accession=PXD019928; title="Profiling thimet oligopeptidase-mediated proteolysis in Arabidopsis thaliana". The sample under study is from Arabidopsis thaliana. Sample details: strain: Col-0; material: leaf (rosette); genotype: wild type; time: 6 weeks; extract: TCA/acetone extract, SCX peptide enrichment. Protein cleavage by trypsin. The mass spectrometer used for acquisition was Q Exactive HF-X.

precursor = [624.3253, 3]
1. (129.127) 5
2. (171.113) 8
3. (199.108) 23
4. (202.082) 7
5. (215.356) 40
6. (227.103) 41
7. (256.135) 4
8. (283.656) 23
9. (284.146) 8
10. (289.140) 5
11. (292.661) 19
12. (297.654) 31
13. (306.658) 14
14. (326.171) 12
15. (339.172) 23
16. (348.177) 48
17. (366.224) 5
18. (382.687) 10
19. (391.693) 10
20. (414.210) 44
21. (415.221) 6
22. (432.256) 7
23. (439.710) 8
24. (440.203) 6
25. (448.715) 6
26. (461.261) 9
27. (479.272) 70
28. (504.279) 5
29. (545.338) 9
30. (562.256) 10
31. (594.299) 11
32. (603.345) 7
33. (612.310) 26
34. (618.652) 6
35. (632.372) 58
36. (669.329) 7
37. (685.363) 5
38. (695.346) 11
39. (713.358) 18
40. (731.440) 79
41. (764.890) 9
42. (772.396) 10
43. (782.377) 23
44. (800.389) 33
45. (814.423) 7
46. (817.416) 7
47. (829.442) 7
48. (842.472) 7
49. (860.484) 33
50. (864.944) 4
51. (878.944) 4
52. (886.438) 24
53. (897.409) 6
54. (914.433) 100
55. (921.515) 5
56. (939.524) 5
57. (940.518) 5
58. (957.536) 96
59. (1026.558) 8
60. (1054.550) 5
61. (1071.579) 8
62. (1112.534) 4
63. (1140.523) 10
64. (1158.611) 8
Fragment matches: internal PT-CO at 171.11 | internal PT at 199.11 | internal SN at 202.08 | internal PE at 227.10 | b4(2+) at 256.14 | b5-H2O(2+) at 297.65 | b5(2+) at 306.66 | internal PEV at 326.17 | b6-H2O(2+) at 348.18 | y6(2+) at 366.22 | b7-H2O(2+) at 391.69 | b3 at 414.21 | y3 at 432.26 | b8-H2O(2+) at 448.72 | y8(2+) at 479.27 | y4 at 545.34 | b10-NH3(2+) at 562.26 | b5-H2O at 594.30 | b5 at 612.31 | precursor-NH3(3+) at 618.65 | y5 at 632.37 | a6 at 685.36 | b6-H2O at 695.35 | b6 at 713.36 | y6 at 731.44 | a7 at 772.40 | b7-H2O at 782.38 | b7 at 800.39 | y7-H2O at 842.47 | y7 at 860.48 | a8 at 886.44 | b8-NH3 at 897.41 | b8 at 914.43 | y8-H2O at 939.52 | y8-NH3 at 940.52 | y8 at 957.54 | y9-NH3 at 1054.55 | y9 at 1071.58 | a10 at 1112.53 | b10 at 1140.52 | y10 at 1158.61
Ranking:
  (ac)-RTNPTTSNPEVSIREK [confident, 99%]
PTMs: acetylation on the N-terminus; Molecular formula: C77H131N25O29; Theoretical neutral mass: 1869.9545 Da; Matched intensity: 80%; Cleavages seen: 11 of 15; From protein: ATP synthase subunit beta, chloroplastic (atpB, P19366); Order not fixed by the main ion series: R1-N3, R14-K16